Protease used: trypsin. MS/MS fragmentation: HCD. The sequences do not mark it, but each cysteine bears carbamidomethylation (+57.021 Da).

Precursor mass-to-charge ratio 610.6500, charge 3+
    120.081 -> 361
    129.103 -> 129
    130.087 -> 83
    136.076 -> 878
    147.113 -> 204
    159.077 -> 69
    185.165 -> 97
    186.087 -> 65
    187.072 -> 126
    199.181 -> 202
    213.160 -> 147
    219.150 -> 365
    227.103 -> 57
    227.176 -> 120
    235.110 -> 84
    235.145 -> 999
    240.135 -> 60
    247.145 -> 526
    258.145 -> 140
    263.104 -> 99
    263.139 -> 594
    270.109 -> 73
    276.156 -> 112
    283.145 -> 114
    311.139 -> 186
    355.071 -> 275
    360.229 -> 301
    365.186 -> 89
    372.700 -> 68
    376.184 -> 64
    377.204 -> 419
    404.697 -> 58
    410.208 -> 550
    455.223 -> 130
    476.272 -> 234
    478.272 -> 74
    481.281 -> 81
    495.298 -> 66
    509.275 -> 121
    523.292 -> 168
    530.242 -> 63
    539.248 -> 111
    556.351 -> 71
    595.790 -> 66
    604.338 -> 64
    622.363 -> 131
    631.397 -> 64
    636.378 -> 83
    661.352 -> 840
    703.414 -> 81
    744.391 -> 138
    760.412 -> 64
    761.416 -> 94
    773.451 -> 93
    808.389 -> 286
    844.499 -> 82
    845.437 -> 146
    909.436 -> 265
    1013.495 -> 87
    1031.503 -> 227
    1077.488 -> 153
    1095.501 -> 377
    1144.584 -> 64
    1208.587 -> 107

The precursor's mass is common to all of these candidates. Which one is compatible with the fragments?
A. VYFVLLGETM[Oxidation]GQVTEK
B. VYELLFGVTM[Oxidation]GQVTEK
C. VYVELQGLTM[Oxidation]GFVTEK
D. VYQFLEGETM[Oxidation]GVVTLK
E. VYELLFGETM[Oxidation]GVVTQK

A - VYFVLLGETM[Oxidation]GQVTEK.

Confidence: confident
Interpreted peaks: 147.113 y1, 276.156 y2, 377.204 y3, 476.272 y4, 604.338 y5, 661.352 y6, 808.389 y7, 404.697 y7²⁺, 909.436 y8, 455.223 y8²⁺, 1095.501 y10, 1208.587 y11, 263.139 b2, 410.208 b3, 509.275 b4, 622.363 b5, 129.103 y1-H2O, 130.087 y1-NH3, 258.145 y2-H2O, 744.391 y7-CH4SO, 372.700 y7-CH4SO²⁺, 845.437 y8-CH4SO, 1031.503 y10-CH4SO, 1077.488 y10-H2O, 539.248 y10-H2O²⁺, 1144.584 y11-CH4SO, 595.790 y11-H2O²⁺, 235.145 a2, 481.281 a4, 159.077 int GE-CO, 185.165 int VL-CO, 186.087 int GQ, 187.072 int GE, 199.181 int LL-CO, 213.160 int VL, 219.150 int FV-CO, 227.176 int LL, 247.145 int FV, 283.145 int YF-CO, 311.139 int YF, 360.229 int FVL, 523.292 int YFVL, 120.081 imm. F, 136.076 imm. Y